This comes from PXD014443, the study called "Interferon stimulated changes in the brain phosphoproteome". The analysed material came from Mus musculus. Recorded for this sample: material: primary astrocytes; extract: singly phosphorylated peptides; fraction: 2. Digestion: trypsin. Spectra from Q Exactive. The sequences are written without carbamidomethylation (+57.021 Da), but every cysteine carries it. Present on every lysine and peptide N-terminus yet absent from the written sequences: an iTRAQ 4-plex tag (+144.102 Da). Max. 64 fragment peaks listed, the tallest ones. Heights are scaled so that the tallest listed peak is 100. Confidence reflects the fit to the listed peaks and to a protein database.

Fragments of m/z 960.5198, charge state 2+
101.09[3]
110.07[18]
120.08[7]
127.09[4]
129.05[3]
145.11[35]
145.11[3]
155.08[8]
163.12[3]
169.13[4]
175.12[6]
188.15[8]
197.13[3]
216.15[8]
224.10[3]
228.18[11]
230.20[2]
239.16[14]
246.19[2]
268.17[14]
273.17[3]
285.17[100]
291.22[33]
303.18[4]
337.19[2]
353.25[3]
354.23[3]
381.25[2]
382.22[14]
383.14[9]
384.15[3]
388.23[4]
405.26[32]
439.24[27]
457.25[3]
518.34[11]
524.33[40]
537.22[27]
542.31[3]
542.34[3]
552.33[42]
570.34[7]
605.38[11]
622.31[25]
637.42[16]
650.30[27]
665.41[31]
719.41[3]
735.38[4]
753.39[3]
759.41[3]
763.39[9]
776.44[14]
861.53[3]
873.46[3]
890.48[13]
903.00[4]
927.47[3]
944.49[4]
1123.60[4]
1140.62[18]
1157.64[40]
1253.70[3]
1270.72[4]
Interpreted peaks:
291.22 y1
405.26 y2
518.34 y3
605.38 y4
719.41 y5
776.44 y6
890.48 y7
1157.64 y10
1270.72 y11
216.15 b1
383.14 b2
537.22 b4
650.30 b5
763.39 b6
388.23 y2-17
759.41 y6-17
873.46 y7-17
944.49 y8-17
1140.62 y10-17
1253.70 y11-17
285.17 b2-98
382.22 b3-98
439.24 b4-98
552.33 b5-98
665.41 b6-98
861.53 b8-98
188.15 a1
622.31 a5
127.09 PG-28 internal
155.08 PG internal
169.13 PV-28 internal
197.13 PV internal
268.17 PGL internal
381.25 PGLL internal
145.11 intact tag
Best candidate: AS[Phospho]PGLLPVANGNSLNK [90%]
PTMs: phosphorylation on S2; Elemental formula: C75[13C]6H139N22[15N]2O27P; Monoisotopic mass: 1919.0121 Da; Matched intensity: 77%; Bond coverage: 12 of 15; Protein match: Myocyte-specific enhancer factor 2D (Mef2d, Q63943); Species: Mus musculus; Measured neutral mass: 1919.025 Da